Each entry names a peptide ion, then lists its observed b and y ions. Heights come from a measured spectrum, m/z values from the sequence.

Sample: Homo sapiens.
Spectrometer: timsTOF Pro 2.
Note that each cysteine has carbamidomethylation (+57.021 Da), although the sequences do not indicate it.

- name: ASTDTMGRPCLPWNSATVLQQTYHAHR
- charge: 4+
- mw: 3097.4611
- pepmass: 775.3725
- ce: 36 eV
| Peak m/z | int [%] | ion |
| ----- | ----- | ----- |
| 260.124 | 43 | b3 |
| 312.178 | 25 | y2 |
| 375.151 | 42 | b4 |
| 383.215 | 19 | y3 |
| 456.725 | 27 | y7 2+ |
| 476.199 | 49 | b5 |
| 520.274 | 65 | y4 |
| 520.755 | 32 | y8 2+ |
| 539.226 | 47 | b10 2+ |
| 577.297 | 100 | y9 2+ |
| 595.768 | 25 | b11 2+ |
| 626.831 | 30 | y10 2+ |
| 644.295 | 39 | b12 2+ |
| 677.355 | 43 | y11 2+ |
| 683.337 | 42 | y5 |
| 712.873 | 49 | y12 2+ |
| 737.334 | 76 | b13 2+ |
| 756.389 | 39 | y13 2+ |
| 784.385 | 32 | y6 |
| 813.411 | 44 | y14 2+ |
| 820.362 | 23 | b8 |
| 912.443 | 22 | y7 |
| 954.977 | 27 | y16 2+ |
| 1040.502 | 12 | y8 |
| 1077.445 | 10 | b10 |
| 1153.586 | 13 | y9 |
| 1190.529 | 32 | b11 |
| 1252.655 | 9 | y10 |
| 1424.739 | 52 | y12 |
| 1473.661 | 21 | b13 |

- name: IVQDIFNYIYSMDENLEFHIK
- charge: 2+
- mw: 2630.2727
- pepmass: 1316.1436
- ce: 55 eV
| Peak m/z | int [%] | ion |
| ----- | ----- | ----- |
| 260.197 | 34 | y2 |
| 397.256 | 100 | y3 |
| 456.245 | 77 | b4 |
| 544.324 | 44 | y4 |
| 569.329 | 37 | b5 |
| 673.367 | 50 | y5 |
| 716.398 | 24 | b6 |
| 830.441 | 22 | b7 |
| 993.504 | 56 | b8 |
| 1029.536 | 30 | y8 |
| 1106.588 | 44 | b9 |
| 1144.563 | 47 | y9 |
| 1269.651 | 36 | b10 |
| 1275.604 | 54 | y10 |
| 1362.636 | 42 | y11 |
| 1525.699 | 11 | y12 |
| 1638.783 | 12 | y13 |

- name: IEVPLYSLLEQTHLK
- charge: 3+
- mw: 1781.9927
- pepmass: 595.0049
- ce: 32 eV
| Peak m/z | int [%] | ion |
| ----- | ----- | ----- |
| 243.134 | 100 | b2 |
| 260.197 | 56 | y2 |
| 342.202 | 11 | b3 |
| 397.256 | 41 | y3 |
| 434.748 | 56 | y7 2+ |
| 616.338 | 49 | y10 2+ |
| 626.362 | 64 | y5 |
| 721.406 | 41 | y12 2+ |
| 755.405 | 26 | y6 |
| 770.940 | 57 | y13 2+ |
| 868.489 | 33 | y7 |
| 981.573 | 28 | y8 |
| 1068.605 | 56 | y9 |
| 1231.668 | 23 | y10 |
| 1344.752 | 39 | y11 |

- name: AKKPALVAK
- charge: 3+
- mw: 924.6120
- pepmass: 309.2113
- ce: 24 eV
| Peak m/z | int [%] | ion |
| ----- | ----- | ----- |
| 218.150 | 69 | y2 |
| 317.218 | 100 | y3 |
| 425.287 | 48 | b4 |
| 430.302 | 78 | y4 |
| 598.392 | 43 | y6 |
| 609.408 | 70 | b6 |

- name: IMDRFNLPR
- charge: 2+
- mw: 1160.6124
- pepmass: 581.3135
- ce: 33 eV
| Peak m/z | int [%] | ion |
| ----- | ----- | ----- |
| 272.172 | 71 | y2 |
| 385.256 | 14 | y3 |
| 499.299 | 65 | y4 |
| 516.260 | 57 | b4 |
| 646.367 | 100 | y5 |
| 663.328 | 39 | b5 |
| 777.371 | 53 | b6 |
| 890.455 | 89 | b7 |

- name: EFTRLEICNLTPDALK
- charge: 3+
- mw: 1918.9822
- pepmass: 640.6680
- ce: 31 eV
| Peak m/z | int [%] | ion |
| ----- | ----- | ----- |
| 272.160 | 58 | y5 2+ |
| 331.234 | 57 | y3 |
| 388.701 | 33 | b6 2+ |
| 436.248 | 27 | y8 2+ |
| 445.243 | 11 | b7 2+ |
| 446.261 | 26 | y4 |
| 516.263 | 33 | y9 2+ |
| 534.267 | 29 | b4 |
| 543.314 | 90 | y5 |
| 582.279 | 62 | b9 2+ |
| 638.821 | 24 | b10 2+ |
| 644.361 | 100 | y6 |
| 647.351 | 33 | b5 |
| 757.445 | 28 | y7 |
| 771.919 | 44 | y13 2+ |
| 776.394 | 50 | b6 |
| 795.385 | 12 | b13 2+ |
| 822.443 | 49 | y14 2+ |
| 871.488 | 72 | y8 |
| 887.446 | 28 | b15 2+ |
| 889.478 | 36 | b7 |
| 1031.519 | 24 | y9 |
| 1049.508 | 33 | b8 |
| 1144.603 | 10 | y10 |
| 1163.551 | 46 | b9 |

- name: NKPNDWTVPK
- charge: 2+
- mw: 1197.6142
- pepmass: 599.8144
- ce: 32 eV
| Peak m/z | int [%] | ion |
| ----- | ----- | ----- |
| 244.166 | 33 | y2 |
| 343.234 | 14 | y3 |
| 454.241 | 100 | b4 |
| 630.361 | 83 | y5 |
| 745.388 | 67 | y6 |
| 955.463 | 59 | b8 |
| 956.484 | 46 | y8 |

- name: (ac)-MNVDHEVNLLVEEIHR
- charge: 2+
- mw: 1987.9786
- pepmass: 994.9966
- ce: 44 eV
| Peak m/z | int [%] | ion |
| ----- | ----- | ----- |
| 288.101 | 31 | b2 |
| 312.178 | 100 | y2 |
| 387.170 | 25 | b3 |
| 425.262 | 71 | y3 |
| 554.305 | 30 | y4 |
| 639.255 | 67 | b5 |
| 683.347 | 52 | y5 |
| 768.298 | 63 | b6 |
| 782.416 | 92 | y6 |
| 867.367 | 12 | b7 |
| 895.500 | 37 | y7 |
| 981.409 | 64 | b8 |
| 1008.584 | 29 | y8 |
| 1094.494 | 24 | b9 |
| 1122.627 | 31 | y9 |
| 1207.578 | 12 | b10 |
| 1221.695 | 26 | y10 |
| 1306.646 | 26 | b11 |
| 1435.689 | 30 | b12 |
| 1487.797 | 17 | y12 |
| 1564.731 | 27 | b13 |
| 1602.823 | 14 | y13 |